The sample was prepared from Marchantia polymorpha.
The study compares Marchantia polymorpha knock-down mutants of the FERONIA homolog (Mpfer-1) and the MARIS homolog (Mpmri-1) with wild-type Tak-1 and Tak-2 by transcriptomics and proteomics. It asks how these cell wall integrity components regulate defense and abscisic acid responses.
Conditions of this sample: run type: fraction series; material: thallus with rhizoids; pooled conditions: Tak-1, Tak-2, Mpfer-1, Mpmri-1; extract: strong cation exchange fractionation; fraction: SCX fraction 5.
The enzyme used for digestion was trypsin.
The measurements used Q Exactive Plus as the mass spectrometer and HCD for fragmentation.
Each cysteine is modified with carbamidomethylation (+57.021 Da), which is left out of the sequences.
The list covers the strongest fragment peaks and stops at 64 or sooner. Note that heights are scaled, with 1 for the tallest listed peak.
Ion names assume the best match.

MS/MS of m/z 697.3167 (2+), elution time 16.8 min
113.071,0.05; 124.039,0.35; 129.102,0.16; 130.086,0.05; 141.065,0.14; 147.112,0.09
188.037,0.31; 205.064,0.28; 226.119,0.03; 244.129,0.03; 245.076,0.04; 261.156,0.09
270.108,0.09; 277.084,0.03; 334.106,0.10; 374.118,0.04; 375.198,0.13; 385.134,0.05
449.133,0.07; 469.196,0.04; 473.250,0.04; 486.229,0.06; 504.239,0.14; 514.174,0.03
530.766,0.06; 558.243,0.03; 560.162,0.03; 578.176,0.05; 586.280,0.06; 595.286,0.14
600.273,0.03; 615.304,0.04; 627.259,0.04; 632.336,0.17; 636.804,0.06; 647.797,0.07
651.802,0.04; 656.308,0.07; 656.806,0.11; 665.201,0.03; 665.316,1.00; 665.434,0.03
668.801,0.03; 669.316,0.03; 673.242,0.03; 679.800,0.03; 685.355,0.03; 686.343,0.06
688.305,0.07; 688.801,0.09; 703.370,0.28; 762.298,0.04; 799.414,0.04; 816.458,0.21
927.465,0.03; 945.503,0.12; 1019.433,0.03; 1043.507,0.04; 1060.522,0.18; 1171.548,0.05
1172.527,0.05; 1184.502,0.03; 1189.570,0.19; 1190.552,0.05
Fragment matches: 147.11 y1; 261.16 y2; 375.20 y3; 504.24 y4; 632.34 y5; 703.37 y6; 816.46 y7; 945.50 y8; 473.25 y8++; 1060.52 y9; 530.77 y9++; 1189.57 y10; 595.29 y10++; 668.80 y11++; 205.06 b2; 334.11 b3; 449.13 b4; 578.18 b5; 762.30 b7; 1019.43 b9; 129.10 y1-H2O; 130.09 y1-NH3; 244.13 y2-NH3; 486.23 y4-H2O; 615.30 y5-NH3; 685.36 y6-H2O; 686.34 y6-NH3; 1043.51 y9-NH3; 1171.55 y10-H2O; 586.28 y10-H2O++; 636.80 y11-CH4SO++; 141.07 b2-CH4SO; 270.11 b3-CH4SO; 385.13 b4-CH4SO; 514.17 b5-CH4SO; 560.16 b5-H2O; 627.26 b6-CH4SO; 673.24 b6-H2O; 558.24 b10-H2O++; 665.32 p-CH4SO++; 688.31 p-H2O++; 688.80 p-NH3++; 245.08 internal-ED; 277.08 internal-M(ox)E; 374.12 internal-EDE
Peptide: GM(ox)EDELAKENNK, probability 99%
PTMs: oxidation on M2; Calculated mass: 1392.6191 Da; Precursor error: -0.2 ppm; Explained intensity: 77%; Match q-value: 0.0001; Measured neutral mass: 1392.619 Da; Order taken from the database: none